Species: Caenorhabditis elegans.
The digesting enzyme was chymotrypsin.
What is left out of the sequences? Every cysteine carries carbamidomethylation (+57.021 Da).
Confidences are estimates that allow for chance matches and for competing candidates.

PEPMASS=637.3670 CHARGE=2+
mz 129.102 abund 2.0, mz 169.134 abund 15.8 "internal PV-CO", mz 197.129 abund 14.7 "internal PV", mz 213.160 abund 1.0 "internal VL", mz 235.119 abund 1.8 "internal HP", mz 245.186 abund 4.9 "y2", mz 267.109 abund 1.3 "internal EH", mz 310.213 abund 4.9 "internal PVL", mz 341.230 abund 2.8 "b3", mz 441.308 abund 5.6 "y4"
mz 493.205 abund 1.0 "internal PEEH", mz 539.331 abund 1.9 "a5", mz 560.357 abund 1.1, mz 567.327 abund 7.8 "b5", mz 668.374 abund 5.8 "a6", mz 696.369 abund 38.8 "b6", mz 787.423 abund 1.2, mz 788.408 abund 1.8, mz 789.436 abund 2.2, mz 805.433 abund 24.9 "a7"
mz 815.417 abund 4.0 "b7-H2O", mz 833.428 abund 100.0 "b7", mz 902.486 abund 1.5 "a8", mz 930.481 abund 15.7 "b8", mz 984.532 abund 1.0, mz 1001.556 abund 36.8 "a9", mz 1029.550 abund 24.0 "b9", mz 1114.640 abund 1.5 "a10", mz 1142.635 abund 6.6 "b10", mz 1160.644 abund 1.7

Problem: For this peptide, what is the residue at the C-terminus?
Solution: Leucine or isoleucine, symbol L/I.

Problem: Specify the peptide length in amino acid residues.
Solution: Its length is 11 residues.

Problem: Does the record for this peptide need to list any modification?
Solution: Modifications to report: none.

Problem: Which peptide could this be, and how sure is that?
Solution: RIAPEEHPVLL
Conf.: high
Runners-up: none found